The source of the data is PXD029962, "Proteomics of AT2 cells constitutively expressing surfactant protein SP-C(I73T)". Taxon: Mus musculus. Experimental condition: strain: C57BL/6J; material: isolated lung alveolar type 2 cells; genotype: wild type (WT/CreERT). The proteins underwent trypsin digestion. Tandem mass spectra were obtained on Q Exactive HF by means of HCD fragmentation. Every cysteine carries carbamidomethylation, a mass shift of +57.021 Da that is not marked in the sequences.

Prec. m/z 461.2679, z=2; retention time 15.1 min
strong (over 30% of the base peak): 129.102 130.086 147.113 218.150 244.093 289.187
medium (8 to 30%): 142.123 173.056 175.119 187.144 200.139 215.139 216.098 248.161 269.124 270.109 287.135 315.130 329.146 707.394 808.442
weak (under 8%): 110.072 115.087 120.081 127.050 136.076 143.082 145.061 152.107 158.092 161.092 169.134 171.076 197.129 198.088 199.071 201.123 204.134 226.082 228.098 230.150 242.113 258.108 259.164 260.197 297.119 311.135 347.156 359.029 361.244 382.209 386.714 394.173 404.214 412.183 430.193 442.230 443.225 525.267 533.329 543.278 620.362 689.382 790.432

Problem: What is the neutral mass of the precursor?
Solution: 920.521 Da, from (m/z − 1.00728) × 2.

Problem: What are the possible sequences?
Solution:
1. ITSSATITK: 99%

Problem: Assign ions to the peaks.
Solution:
m/z 147.113: y1
m/z 129.102: y1-H2O
m/z 130.086: y1-NH3
m/z 187.144: a2
m/z 707.394: y7
m/z 808.442: y8
m/z 248.161: y2
m/z 215.139: b2
m/z 347.156: internal-TSSA
m/z 361.244: y3
m/z 197.129: b2-H2O
m/z 620.362: y6
m/z 442.230: b5-H2O
m/z 533.329: y5
m/z 230.150: y2-H2O
m/z 543.278: b6-H2O
m/z 790.432: y8-H2O
m/z 689.382: y7-H2O